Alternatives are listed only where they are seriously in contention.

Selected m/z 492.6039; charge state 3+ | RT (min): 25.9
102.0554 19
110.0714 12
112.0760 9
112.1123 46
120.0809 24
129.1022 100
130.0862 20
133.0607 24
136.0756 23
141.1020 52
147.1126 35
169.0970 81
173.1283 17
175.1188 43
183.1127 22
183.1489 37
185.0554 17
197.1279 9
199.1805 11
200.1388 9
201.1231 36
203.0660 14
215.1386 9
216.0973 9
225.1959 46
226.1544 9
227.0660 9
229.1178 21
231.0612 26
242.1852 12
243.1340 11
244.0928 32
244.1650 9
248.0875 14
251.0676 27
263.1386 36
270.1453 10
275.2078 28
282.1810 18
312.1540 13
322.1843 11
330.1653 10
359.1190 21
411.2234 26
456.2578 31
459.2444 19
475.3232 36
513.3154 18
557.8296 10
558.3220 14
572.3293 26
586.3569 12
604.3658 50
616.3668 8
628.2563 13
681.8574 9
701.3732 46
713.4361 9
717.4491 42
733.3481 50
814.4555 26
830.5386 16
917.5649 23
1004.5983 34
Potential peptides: {"IDDQSSLIESLKK": 0.99}
Mods: none
Elemental formula: C63H110N16O24
Calculated monoisotopic mass: 1474.7879 Da
Error: +1.3 ppm
Cleavages seen: 10 of 12
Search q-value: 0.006
Neutral mass: 1474.790 Da
Residues whose order the peaks leave open: D3-Q4, S10-L11
Fragment assignments: 102.0554 (immonium E); 129.1022 (y1-H2O); 130.0862 (y1-NH3); 147.1126 (y1); 201.1231 (a2); 229.1178 (b2); 275.2078 (y2); 312.1540 (internal-IES-H2O); 330.1653 (internal-IES); 359.1190 (internal-DDQ); 475.3232 (y4); 557.8296 (y10-H2O^2); 558.3220 (y10-NH3^2); 586.3569 (y5-H2O); 604.3658 (y5); 628.2563 (b6-H2O); 681.8574 (y12^2); 717.4491 (y6); 830.5386 (y7); 917.5649 (y8); 1004.5983 (y9)

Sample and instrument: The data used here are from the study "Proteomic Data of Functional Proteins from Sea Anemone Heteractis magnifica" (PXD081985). Recorded for this sample: organism: Heteractis magnifica; material: tentacle tissue. Proteins were proteolysed with trypsin. The instrument in this experiment was Q Exactive; ions were fragmented by HCD.